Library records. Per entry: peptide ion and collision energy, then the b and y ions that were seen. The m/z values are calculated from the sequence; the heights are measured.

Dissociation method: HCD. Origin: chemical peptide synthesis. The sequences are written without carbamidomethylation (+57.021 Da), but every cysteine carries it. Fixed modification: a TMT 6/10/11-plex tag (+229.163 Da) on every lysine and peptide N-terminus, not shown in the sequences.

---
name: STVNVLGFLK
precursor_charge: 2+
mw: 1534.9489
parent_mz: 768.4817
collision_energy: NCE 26
mass: [1219.761, 1160.688, 1118.714, 1047.604, 1019.645, 905.602, 900.535, 843.514, 806.534, 730.430, 693.450, 636.428, 631.361, 517.318, 489.360, 418.250, 376.276, 317.202]
height: [200, 400, 170, 320, 500, 180, 240, 759, 799, 789, 999, 200, 360, 500, 290, 260, 619, 230]
label: ["y9", "b9", "y8", "b8", "y7", "y6", "b7", "b6", "y5", "b5", "y4", "y3", "b4", "b3", "y2", "b2", "y1", "b1"]

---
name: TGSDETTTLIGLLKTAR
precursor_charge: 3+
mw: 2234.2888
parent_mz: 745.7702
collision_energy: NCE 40
mass: [1761.032, 1646.005, 1531.842, 1516.962, 1418.758, 1415.915, 1314.867, 1305.674, 1248.652, 1213.819, 1135.568, 1100.735, 1031.096, 1022.484, 995.577, 987.651, 953.046, 945.053, 930.630, 924.536, 921.436, 881.020, 823.506, 820.389, 817.546, 758.985, 719.341, 708.461, 704.462, 657.937, 607.413, 590.298, 550.871, 494.329, 475.271, 465.819, 409.276, 388.239, 352.734, 347.204, 331.218, 246.156, 175.119]
height: [20, 10, 10, 60, 30, 110, 170, 70, 50, 240, 200, 629, 140, 350, 50, 999, 60, 50, 140, 20, 220, 20, 90, 350, 180, 70, 629, 50, 140, 80, 80, 799, 160, 130, 110, 40, 30, 80, 30, 100, 150, 80, 380]
label: ["y14", "y13", "b13", "y12", "b12", "y11", "y10", "b11", "b10", "y9", "b9", "y8", "b16^2", "b8", "b15^2", "y7", "y16^2", "b14^2", "y6", "y15^2", "b7", "y14^2", "y13^2", "b6", "y5", "y12^2", "b5", "y11^2", "y4", "y10^2", "y9^2", "b4", "y8^2", "y7^2", "b3", "y6^2", "y5^2", "b2", "y4^2", "y3", "b1", "y2", "y1"]

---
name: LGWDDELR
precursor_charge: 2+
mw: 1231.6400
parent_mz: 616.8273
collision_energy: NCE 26
mass: [1058.536, 945.452, 890.400, 833.379, 816.409, 701.382, 647.299, 586.355, 532.273, 417.246, 400.276, 343.254, 288.203, 175.119]
height: [180, 819, 220, 30, 629, 480, 40, 70, 470, 579, 60, 190, 999, 320]
label: ["b7", "b6", "y7", "y6", "b5", "b4", "y5", "b3", "y4", "y3", "b2", "b1", "y2", "y1"]

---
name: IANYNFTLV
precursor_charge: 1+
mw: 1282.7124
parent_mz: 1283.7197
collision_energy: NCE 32
mass: [1166.641, 1053.557, 952.509, 805.441, 691.398, 528.334, 414.291, 343.254, 332.218]
height: [240, 589, 629, 999, 549, 919, 519, 639, 10]
label: ["b8", "b7", "b6", "b5", "b4", "b3", "b2", "b1", "y3"]

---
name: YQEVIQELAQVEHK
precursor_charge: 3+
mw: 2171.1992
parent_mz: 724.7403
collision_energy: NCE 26
mass: [1431.768, 1303.710, 1232.672, 1119.588, 990.546, 940.541, 898.973, 869.504, 862.487, 749.403, 741.446, 650.335, 642.377, 527.316, 513.335, 470.774, 435.256, 376.276, 371.226, 321.692, 257.171]
height: [100, 300, 200, 500, 200, 400, 300, 400, 599, 400, 599, 100, 999, 200, 700, 300, 300, 500, 200, 100, 300]
label: ["b10", "b9", "b8", "b7", "b6", "y6", "b13^2", "y5", "b5", "b4", "y4", "b3", "y3", "y7^2", "y2", "y6^2", "y5^2", "y1", "y4^2", "y3^2", "y2^2"]

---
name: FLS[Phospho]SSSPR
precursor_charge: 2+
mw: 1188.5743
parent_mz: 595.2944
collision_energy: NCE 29
mass: [813.350, 533.268, 490.323, 446.236, 377.239, 359.204, 272.172, 175.119]
height: [70, 849, 270, 140, 360, 300, 999, 490]
label: ["y7", "y5", "b2", "y4", "b1", "y3", "y2", "y1"]

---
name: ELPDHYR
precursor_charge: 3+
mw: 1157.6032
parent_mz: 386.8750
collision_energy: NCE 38
mass: [687.321, 684.377, 590.268, 475.241, 472.297, 411.221, 359.213, 344.164, 338.182, 238.124, 175.119]
height: [90, 120, 150, 430, 519, 20, 999, 50, 400, 220, 400]
label: ["y5", "b4", "y4", "y3", "b2", "b5^2", "b1", "y5^2", "y2", "y3^2", "y1"]